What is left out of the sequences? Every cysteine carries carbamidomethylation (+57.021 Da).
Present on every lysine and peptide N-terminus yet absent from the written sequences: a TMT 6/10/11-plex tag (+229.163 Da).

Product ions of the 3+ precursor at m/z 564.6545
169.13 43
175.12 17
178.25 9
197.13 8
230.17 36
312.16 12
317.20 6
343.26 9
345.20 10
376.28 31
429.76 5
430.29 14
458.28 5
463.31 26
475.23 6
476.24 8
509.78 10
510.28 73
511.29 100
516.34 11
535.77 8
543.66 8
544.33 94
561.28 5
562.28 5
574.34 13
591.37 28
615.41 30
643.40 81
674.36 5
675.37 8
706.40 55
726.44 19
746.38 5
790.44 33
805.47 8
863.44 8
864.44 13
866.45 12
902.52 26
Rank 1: LSNVM[+15.9949]PVDQSK
Confidence: secure, 99%
Other candidates: none in contention
Monoisotopic mass: 1690.9330 Da
Share of listed intensity explained: 64%
From protein: Hydrogen:quinone oxidoreductase (Dhaf_2742, B8FWF6)
Residues: 287-297
Protein's organism: Desulfitobacterium hafniense
Specificity: one end was not made by the enzyme
Residues whose order the peaks leave open: none
Identified fragments:
| m/z | ion |
|---|---|
| 169.13 | int. PV-CO |
| 197.13 | int. PV |
| 230.17 | intact tag |
| 312.16 | int. PVD |
| 343.26 | b1 |
| 376.28 | y1 |
| 430.29 | b2 |
| 463.31 | y2 |
| 516.34 | a3 |
| 544.33 | b3 |
| 574.34 | y3-NH3 |
| 591.37 | y3 |
| 615.41 | a4 |
| 643.40 | b4 |
| 706.40 | y4 |
| 726.44 | b5-CH4SO |
| 790.44 | b5 |
| 805.47 | y5 |
| 902.52 | y6 |

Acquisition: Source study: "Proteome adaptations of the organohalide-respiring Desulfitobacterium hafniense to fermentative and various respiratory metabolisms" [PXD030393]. Sample organism: Desulfitobacterium hafniense DCB-2. Sample details: strain: DCB-2; material: cells; extract: OFF-Gel peptide fraction; fraction: 06. Digestion enzyme: trypsin. Mass spectrometer Orbitrap Fusion Lumos, fragmentation HCD.